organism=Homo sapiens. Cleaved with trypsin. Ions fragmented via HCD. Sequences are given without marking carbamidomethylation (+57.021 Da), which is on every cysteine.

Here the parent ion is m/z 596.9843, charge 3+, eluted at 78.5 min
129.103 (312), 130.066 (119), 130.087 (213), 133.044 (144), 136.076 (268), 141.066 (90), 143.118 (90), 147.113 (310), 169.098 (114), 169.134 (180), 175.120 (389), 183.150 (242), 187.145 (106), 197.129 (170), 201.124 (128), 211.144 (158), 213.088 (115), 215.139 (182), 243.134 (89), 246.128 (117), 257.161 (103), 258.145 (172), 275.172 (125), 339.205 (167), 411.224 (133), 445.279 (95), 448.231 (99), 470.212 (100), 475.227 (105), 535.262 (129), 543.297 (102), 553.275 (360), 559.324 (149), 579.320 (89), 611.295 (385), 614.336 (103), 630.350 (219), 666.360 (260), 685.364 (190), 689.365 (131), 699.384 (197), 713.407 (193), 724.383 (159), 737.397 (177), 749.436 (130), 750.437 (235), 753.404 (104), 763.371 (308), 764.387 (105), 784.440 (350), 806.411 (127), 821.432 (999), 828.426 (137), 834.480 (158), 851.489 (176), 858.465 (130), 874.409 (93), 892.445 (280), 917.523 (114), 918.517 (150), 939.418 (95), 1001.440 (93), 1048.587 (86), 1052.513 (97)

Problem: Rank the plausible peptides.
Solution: VPLQGFAALEGM[Oxidation]NGIQK
Confidence: confident

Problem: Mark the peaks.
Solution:
y1: 147.113
y2: 275.172
y4: 445.279
y5: 559.324
b2: 197.129
b7: 713.407
b8: 784.440
y1-H2O: 129.103
y1-NH3: 130.087
y2-H2O: 257.161
y2-NH3: 258.145
y7-CH4SO: 699.384
y8-CH4SO: 828.426
y8-H2O: 874.409
a2: 169.134
internal PLQ: 339.205
internal PLQGF: 543.297
internal PLQGFA: 614.336

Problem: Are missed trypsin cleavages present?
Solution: Missed sites: 0.

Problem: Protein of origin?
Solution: E3 ubiquitin-protein ligase HUWE1 (HUWE1, Q7Z6Z7), residues 4306 to 4322.

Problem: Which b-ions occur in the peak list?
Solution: b2, b7 and b8.

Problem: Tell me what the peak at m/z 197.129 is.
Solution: m/z 197.129: b2, the first 2 residues (VP), charge 1+.